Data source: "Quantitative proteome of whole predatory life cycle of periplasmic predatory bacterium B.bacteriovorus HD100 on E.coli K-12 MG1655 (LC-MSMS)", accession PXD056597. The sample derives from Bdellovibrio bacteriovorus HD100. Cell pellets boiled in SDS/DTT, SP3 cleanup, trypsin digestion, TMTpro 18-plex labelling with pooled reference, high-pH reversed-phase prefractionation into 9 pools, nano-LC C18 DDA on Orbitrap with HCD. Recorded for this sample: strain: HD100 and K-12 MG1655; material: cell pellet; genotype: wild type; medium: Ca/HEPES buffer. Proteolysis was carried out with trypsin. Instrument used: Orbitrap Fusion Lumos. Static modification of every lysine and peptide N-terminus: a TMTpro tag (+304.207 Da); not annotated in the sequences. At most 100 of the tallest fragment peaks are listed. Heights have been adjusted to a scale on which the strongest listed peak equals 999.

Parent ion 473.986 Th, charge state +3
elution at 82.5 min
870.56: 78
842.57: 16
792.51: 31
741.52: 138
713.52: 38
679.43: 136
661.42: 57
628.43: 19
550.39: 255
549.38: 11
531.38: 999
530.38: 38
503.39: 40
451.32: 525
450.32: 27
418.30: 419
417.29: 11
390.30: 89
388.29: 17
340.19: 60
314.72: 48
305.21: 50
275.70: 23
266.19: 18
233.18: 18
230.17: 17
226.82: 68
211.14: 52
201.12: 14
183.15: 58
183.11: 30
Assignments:
y1 +K 451.32
y2 +V 550.39
y2 2+ 275.70
y3 +E 679.43
y4 +L 792.51
b1 +I 418.30
b2 +L 531.38
b3 +P 628.43
b4 +L 741.52
b5 +E 870.56
y3-H2O 661.42
a1 390.30
a2 503.39
a4 713.52
a5 842.57
LP-CO internal 183.15
LP internal 211.14
PLE internal 340.19
intact tag 305.21
Putative peptide: ILPLEVK (99%)
Modifications: only the fixed ones
Formula: C55[13C]14H120N10[15N]4O16
Monoisotopic mass: 1418.9358 Da
Explained intensity: 91%
Cleavages seen: 6 of 6
Neutral mass: 1418.936 Da